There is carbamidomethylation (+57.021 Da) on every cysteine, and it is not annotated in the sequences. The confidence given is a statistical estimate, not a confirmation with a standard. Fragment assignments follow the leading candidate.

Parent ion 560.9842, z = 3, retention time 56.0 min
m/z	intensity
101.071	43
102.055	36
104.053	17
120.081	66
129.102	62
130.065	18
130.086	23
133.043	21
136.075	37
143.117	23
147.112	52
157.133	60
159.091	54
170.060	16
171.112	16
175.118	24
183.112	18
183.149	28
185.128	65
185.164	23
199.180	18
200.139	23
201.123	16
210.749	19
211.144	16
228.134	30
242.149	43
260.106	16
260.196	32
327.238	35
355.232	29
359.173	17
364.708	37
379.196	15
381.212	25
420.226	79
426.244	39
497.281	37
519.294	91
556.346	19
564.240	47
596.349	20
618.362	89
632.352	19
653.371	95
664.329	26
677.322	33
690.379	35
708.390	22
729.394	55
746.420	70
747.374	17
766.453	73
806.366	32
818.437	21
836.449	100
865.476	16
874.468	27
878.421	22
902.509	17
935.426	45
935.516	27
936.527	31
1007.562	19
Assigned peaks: immonium Q at 101.07, y1-H2O at 129.10, y1-NH3 at 130.09, immonium C(cam) at 133.04, y1 at 147.11, a2 at 183.15, b2 at 211.14, internal AGV at 228.13, y2 at 260.20, internal VVC at 359.17, y3 at 420.23, y4 at 519.29, y5 at 618.36, b7-H2O at 690.38, b7 at 708.39, y6-NH3 at 729.39, y6 at 746.42, b9-H2O at 818.44, b9 at 836.45, y8 at 902.51, b10 at 935.52, b10 13C at 936.53
Sequence: IPTPPTTAGVQVVCLK (99%)
Elemental formula: C75H129N19O22S | Calculated mass: 1679.9280 Da | Precursor mass error: +1.6 ppm | Intensity explained: 42% | Bonds covered: 10 of 15 | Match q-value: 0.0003 | Source protein: AP-2 complex subunit mu-like (LOC116293887, A0A6P8HQ71) | Protein positions: 332-347
Probably mixed in: ALGILGVAPPGR, 2+, precursor 560.85. Ions: y1 at 175.12, b2 at 185.13, b3 at 242.15, b4 at 355.23, y4 at 426.24, y5 at 497.28, y6 at 596.35, y7 at 653.37, y8 at 766.45

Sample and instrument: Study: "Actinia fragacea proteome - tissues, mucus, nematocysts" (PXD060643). Species: Actinia fragacea. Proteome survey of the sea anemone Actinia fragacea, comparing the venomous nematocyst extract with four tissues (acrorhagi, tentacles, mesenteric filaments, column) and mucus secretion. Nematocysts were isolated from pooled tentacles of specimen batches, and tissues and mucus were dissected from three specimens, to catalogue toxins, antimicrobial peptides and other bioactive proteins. The sample: material: nematocysts; extract: SDT buffer protein extract, trypsin digest. The proteins underwent trypsin digestion. Measurements were performed with Q Exactive HF as the instrument.